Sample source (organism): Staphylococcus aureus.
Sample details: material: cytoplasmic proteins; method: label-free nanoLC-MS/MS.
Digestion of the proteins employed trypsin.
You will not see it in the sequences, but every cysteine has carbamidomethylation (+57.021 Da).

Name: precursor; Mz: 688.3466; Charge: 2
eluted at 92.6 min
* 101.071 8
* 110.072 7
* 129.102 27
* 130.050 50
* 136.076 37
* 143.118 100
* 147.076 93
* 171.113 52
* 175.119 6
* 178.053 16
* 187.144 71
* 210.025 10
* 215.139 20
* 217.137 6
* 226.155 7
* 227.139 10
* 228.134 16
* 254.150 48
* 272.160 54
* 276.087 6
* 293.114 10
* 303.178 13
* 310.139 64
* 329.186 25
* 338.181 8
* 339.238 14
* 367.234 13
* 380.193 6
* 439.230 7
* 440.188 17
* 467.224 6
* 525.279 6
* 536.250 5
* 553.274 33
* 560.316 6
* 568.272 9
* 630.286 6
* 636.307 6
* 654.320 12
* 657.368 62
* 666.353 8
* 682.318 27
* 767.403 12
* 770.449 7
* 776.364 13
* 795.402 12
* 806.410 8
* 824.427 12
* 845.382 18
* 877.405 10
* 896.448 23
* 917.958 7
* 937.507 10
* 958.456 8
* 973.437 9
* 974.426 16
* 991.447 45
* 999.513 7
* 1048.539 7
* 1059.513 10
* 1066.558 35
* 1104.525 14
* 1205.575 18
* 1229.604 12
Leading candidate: GITINTSHIEYQ (confident, 99%)
Mods: none
Calculated monoisotopic mass: 1374.6779 Da
Precursor mass error: +0.5 ppm
From protein: Elongation factor Tu (tuf, P64028)
Location: 60-71
Species: Staphylococcus aureus
Peptide ends: one end was not made by the enzyme
Order taken from the database: G1-I2, S7-H8
Ions assigned:
* 101.071 8 = Q immonium
* 110.072 7 = H immonium
* 129.102 27 = ?
* 130.050 50 = y(1)-NH3+
* 136.076 37 = Y immonium
* 143.118 100 = a(2)+
* 147.076 93 = y(1)+
* 171.113 52 = b(2)+
* 175.119 6 = ?
* 178.053 16 = ?
* 187.144 71 = internal IT-CO
* 210.025 10 = ?
* 215.139 20 = internal IT
* 217.137 6 = ?
* 226.155 7 = ?
* 227.139 10 = ?
* 228.134 16 = internal IN
* 254.150 48 = b(3)-H2O+
* 272.160 54 = b(3)+
* 276.087 6 = ?
* 293.114 10 = y(2)-NH3+
* 303.178 13 = ?
* 310.139 64 = y(2)+
* 329.186 25 = ?
* 338.181 8 = internal SHI
* 339.238 14 = ?
* 367.234 13 = b(4)-H2O+
* 380.193 6 = internal HIE
* 439.230 7 = internal TSHI
* 440.188 17 = internal NTSH
* 467.224 6 = internal SHIE
* 525.279 6 = ?
* 536.250 5 = ?
* 553.274 33 = ?
* 560.316 6 = ?
* 568.272 9 = ?
* 630.286 6 = ?
* 636.307 6 = ?
* 654.320 12 = ?
* 657.368 62 = ?
* 666.353 8 = ?
* 682.318 27 = ?
* 767.403 12 = ?
* 770.449 7 = ?
* 776.364 13 = y(6)+
* 795.402 12 = ?
* 806.410 8 = b(8)-H2O+
* 824.427 12 = b(8)+
* 845.382 18 = ?
* 877.405 10 = y(7)+
* 896.448 23 = ?
* 917.958 7 = ?
* 937.507 10 = b(9)+
* 958.456 8 = ?
* 973.437 9 = y(8)-H2O+
* 974.426 16 = y(8)-NH3+
* 991.447 45 = y(8)+
* 999.513 7 = ?
* 1048.539 7 = b(10)-H2O+
* 1059.513 10 = ?
* 1066.558 35 = b(10)+
* 1104.525 14 = y(9)+
* 1205.575 18 = y(10)+
* 1229.604 12 = b(11)+